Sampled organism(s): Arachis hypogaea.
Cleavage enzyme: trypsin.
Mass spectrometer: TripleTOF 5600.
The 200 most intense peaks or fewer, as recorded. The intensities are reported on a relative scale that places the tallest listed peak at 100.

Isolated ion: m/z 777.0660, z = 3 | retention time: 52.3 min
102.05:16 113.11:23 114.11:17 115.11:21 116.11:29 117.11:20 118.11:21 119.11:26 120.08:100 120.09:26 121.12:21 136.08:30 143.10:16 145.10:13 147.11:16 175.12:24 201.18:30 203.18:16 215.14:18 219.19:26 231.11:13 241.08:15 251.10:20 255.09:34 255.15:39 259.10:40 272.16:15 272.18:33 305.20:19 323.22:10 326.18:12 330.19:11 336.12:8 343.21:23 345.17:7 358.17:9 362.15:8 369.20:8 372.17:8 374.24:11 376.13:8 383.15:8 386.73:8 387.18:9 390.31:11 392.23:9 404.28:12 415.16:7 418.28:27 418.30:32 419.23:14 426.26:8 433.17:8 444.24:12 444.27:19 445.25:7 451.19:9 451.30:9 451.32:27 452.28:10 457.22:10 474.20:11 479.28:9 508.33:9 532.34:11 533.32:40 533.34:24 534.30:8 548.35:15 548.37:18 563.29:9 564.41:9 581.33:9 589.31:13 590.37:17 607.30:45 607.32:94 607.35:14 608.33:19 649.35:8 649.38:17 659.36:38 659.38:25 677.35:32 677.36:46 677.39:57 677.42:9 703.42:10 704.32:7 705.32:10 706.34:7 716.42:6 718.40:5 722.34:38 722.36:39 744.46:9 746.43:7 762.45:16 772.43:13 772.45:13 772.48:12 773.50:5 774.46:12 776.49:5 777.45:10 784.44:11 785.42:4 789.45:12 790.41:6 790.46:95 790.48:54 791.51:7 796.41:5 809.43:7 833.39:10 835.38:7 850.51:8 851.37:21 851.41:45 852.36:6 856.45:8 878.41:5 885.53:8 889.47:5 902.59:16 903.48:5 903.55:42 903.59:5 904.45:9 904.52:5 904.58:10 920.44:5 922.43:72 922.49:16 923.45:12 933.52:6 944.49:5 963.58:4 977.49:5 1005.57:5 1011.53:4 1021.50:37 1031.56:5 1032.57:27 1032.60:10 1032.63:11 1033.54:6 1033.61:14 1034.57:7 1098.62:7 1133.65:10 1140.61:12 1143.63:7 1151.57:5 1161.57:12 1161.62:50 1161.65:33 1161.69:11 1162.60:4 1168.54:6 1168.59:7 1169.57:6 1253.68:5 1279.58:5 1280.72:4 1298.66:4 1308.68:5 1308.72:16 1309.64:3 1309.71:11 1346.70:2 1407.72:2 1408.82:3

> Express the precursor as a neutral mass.
2328.176 Da, i.e. (m/z − 1.00728) × 3.

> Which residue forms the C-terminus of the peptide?
R (arginine).

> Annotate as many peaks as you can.
102.05 Imm-E, 113.11 reporter ion, 114.11 reporter ion, 115.11 reporter ion, 116.11 reporter ion, 117.11 reporter ion, 118.11 reporter ion, 119.11 reporter ion, 121.12 reporter ion, 136.08 Imm-Y, 175.12 y_1, 255.15 y_2-NH3, 272.18 y_2, 326.18 y_3-NH3, 343.21 y_3, 390.31 a_1, 418.30 b_1, 533.32 b_2, 589.31 y_5-H2O, 607.32 y_5, 649.38 a_4, 659.36 b_4-H2O, 677.39 b_4, 705.32 y_6-NH3, 722.34 y_6, 772.45 b_5-H2O, 790.46 b_5, 833.39 y_7-H2O, 851.37 y_7, 885.53 b_6-H2O, 903.55 b_6, 922.43 y_8, 1021.50 y_9, 1032.60 b_7, 1143.63 b_8-H2O, 1161.62 b_8, 1168.59 y_10, 1279.58 y_11-H2O, 1308.72 b_9

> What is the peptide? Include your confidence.
(itraq8)-LDGSILEEFVAEN(deam)YTAPR (99%)

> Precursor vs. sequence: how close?
Calculation gives m/z 777.0670, hence an error of -1.3 ppm.

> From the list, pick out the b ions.
b1, b2, b4, b5, b6, b7, b8 and b9.